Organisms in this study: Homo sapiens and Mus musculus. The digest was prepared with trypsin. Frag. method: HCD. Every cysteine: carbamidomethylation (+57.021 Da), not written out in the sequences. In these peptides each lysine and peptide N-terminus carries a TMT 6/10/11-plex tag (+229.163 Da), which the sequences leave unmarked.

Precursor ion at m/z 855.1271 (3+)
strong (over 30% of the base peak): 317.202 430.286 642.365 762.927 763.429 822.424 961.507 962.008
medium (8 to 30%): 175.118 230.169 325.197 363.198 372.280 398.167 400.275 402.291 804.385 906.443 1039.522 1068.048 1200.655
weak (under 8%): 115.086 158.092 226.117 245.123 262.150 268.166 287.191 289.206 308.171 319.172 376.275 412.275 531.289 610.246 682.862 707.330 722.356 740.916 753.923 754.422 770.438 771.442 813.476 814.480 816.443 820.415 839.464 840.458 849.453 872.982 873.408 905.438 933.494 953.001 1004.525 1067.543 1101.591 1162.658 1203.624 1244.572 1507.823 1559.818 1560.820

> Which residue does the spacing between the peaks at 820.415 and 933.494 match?
The gap comes to 113.079. The residue that fits is leucine or isoleucine (L/I), residue mass 113.084.

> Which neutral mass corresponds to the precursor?
2562.359 Da, obtained as 3 × (m/z − 1.00728).

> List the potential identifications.
SIPDPQGDPARPVAILTQDTSR
Confidence in the match: secure, 99%

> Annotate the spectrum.
158.092: y1-NH3, 175.118: y1, 226.117: int PQ, 230.169: tag ion, 245.123: y2-NH3, 262.150: y2, 268.166: int PVA, 289.206: a1, 317.202: b1, 325.197: int PAR, 363.198: y3, 398.167: int DPQG, 402.291: a2, 412.275: b2-H2O, 430.286: b2, 610.246: int PDPQGD, 642.365: b4, 707.330: y6, 753.923: y14-H2O^2, 762.927: y14^2, 763.429: y14^2 iso1, 820.415: y7, 849.453: precursor-NH3^3, 933.494: y8, 953.001: y18-NH3^2, 961.507: y18^2, 962.008: y18^2 iso1, 1004.525: y9, 1039.522: b8, 1067.543: y20^2, 1200.655: y11, 1507.823: y14-NH3

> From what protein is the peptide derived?
Nuclear pore membrane glycoprotein 210 (Nup210, Q9QY81, Mus musculus), residues 288 to 309.